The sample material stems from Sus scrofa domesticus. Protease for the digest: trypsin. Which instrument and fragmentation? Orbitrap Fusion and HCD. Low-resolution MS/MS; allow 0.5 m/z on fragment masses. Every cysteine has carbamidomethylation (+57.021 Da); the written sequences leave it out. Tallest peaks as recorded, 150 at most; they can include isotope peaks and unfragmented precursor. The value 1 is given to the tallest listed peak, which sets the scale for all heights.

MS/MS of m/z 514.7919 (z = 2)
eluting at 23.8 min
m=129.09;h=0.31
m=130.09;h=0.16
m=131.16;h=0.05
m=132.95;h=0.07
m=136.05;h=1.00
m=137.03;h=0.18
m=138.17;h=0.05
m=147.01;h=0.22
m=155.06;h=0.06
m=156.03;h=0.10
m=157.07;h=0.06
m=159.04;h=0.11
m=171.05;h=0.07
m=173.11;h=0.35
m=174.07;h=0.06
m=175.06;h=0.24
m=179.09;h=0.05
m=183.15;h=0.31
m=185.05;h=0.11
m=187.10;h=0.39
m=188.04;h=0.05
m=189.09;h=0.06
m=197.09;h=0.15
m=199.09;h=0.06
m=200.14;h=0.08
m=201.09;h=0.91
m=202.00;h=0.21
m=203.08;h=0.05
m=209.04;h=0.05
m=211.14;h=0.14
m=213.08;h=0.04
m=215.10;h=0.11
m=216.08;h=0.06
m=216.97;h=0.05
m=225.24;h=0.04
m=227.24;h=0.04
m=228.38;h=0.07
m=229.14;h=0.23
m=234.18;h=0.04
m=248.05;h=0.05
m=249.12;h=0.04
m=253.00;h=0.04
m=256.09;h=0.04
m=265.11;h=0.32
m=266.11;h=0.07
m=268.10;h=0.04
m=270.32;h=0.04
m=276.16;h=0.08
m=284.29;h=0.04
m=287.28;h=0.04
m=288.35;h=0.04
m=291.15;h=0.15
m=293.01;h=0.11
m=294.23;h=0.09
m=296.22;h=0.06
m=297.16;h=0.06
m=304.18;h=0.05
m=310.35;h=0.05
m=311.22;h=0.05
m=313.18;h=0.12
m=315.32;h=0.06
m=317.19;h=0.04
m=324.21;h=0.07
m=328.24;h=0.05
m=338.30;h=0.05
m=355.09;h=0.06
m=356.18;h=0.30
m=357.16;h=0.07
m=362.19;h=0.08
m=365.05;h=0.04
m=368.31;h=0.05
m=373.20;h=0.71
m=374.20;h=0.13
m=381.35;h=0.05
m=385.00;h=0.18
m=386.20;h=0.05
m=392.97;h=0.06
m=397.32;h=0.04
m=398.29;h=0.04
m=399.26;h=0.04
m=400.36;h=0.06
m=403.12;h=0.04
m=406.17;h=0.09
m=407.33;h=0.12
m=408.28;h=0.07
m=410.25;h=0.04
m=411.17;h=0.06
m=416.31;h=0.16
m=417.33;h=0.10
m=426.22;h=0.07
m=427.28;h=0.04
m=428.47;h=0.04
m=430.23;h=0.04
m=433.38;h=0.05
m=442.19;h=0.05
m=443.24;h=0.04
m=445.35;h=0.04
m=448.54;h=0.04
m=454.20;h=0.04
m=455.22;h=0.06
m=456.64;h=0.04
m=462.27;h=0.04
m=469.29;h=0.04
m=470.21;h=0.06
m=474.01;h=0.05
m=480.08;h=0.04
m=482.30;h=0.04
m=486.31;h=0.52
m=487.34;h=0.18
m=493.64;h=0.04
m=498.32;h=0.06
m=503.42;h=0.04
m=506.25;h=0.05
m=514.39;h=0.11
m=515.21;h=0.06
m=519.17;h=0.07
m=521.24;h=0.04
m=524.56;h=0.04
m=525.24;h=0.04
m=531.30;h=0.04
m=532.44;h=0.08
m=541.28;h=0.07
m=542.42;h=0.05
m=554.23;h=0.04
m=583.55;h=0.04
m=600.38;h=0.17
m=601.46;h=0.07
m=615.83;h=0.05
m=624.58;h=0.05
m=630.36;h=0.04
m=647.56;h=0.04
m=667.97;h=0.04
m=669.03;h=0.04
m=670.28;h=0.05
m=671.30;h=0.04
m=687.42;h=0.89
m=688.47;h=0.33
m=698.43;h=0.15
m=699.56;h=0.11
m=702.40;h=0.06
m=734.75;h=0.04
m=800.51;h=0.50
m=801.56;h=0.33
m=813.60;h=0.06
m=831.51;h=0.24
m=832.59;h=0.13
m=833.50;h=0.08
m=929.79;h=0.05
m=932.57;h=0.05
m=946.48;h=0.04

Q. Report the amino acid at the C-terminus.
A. R = arginine.

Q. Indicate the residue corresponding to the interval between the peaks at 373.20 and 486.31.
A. The two peaks differ by 113.11; this matches leucine or isoleucine (L/I), residue mass 113.08.

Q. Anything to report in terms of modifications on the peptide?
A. No.

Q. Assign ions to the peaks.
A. 201.09 = a2, 687.42 = y6, 373.20 = y3, 486.31 = y4, 800.51 = y7, 688.47 = y6 iso1, 801.56 = y7 iso1, 356.18 = y3-NH3, 175.06 = y1, 229.14 = b2, 487.34 = y4 iso1, 600.38 = y5, 211.14 = b2-H2O, 374.20 = y3 iso1, 276.16 = y2, 324.21 = b3-H2O, 357.16 = y3-NH3 iso1, 601.46 = y5 iso1

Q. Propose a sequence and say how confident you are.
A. EVISNIPTR, 99%

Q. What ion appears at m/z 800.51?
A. Peak m/z 800.51 -> y7: the last 7 residues (ISNIPTR), charge 1+.